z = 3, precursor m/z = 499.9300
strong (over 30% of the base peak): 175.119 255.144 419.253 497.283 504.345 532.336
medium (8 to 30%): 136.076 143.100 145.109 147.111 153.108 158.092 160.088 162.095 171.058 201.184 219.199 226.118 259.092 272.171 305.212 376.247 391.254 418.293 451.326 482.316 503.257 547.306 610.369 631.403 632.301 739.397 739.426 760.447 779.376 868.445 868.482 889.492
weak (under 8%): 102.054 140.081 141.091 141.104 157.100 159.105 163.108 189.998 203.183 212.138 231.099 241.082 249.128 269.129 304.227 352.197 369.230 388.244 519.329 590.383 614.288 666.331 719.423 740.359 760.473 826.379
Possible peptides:
1. [iTRAQ8plex]-LTAEFEEAQR | 90%
Modifications: an iTRAQ 8-plex tag on the N-terminus
Formula: C58[13C]7H104N17[15N]O22
Precursor mass error: -6.4 ppm
Cleavages seen: 6 of 9
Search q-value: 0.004
Matched peaks: 175.12 is y1, 503.26 is y4, 632.30 is y5, 779.38 is y6, 418.29 is b1, 590.38 is b3, 719.42 is b4, 158.09 is y1-NH3, 614.29 is y5-H2O, 102.05 is imm E, 305.21 is tag ion
Another precursor seems to contribute: [iTRAQ8plex]-NLVEELPQPR, 3+, precursor 500.29. Ions: 272.17 is y2, 497.28 is y4, 532.34 is b2, 610.37 is y5, 631.40 is b3, 760.45 is b4, 889.49 is b5

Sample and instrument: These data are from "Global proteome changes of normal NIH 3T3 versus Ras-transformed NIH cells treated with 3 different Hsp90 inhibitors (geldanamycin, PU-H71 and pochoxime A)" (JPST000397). In terms of species, the sample is from Mus musculus. Conditions of this sample: material: cultured fibroblast cells; time: 24 h treatment; medium: DMEM with 10% fetal bovine serum; mixed in run: normal NIH-3T3 and Ras-transformed NIH-3T3 cells treated with vehicle (DMSO), geldanamycin, PU-H71 or pochoxime A. Proteins were proteolysed with trypsin. The mass spectrometer was TripleTOF 5600.